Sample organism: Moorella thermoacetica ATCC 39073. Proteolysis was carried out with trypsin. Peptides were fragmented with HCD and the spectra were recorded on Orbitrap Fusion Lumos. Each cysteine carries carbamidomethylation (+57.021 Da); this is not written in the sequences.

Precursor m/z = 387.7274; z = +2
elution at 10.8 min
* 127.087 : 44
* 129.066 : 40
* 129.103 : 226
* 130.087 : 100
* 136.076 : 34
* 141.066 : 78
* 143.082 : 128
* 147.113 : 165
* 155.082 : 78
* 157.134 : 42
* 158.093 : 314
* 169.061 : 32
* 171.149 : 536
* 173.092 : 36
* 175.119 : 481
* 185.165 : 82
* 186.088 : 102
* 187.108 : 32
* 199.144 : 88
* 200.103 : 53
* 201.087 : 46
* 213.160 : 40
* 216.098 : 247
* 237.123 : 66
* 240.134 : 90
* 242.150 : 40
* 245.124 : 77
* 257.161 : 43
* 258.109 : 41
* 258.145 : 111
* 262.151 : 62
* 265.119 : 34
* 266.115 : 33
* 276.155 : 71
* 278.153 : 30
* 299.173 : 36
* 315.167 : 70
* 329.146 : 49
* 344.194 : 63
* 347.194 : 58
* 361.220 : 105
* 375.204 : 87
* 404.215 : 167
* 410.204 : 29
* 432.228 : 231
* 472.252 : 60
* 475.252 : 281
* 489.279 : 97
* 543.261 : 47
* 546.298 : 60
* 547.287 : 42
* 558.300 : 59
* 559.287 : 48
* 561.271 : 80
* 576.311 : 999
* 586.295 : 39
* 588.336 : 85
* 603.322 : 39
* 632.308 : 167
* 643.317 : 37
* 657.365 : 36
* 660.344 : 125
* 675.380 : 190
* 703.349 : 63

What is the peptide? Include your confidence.
VVSQVSR
Estimated probability: 99%

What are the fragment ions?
{"y1-NH3+": 158.093, "a2+": 171.149, "y1+": 175.119, "int. VS": 187.108, "b2+": 199.144, "int. SQ": 216.098, "y2-NH3+": 245.124, "y2+": 262.151, "int. VSQ": 315.167, "y3-NH3+": 344.194, "y3+": 361.220, "y4-NH3+": 472.252, "y4+": 489.279, "y5-H2O+": 558.300, "y5-NH3+": 559.287, "y5+": 576.311, "y6-H2O+": 657.365, "y6+": 675.380}
Looks chimeric with: NAIAGAEK/2 at m/z 387.21, with y1+ 147.113, b2+ 186.088, y2+ 276.155, b3+ 299.173, y3+ 347.194, y4+ 404.215, y5+ 475.252, y6+ 588.336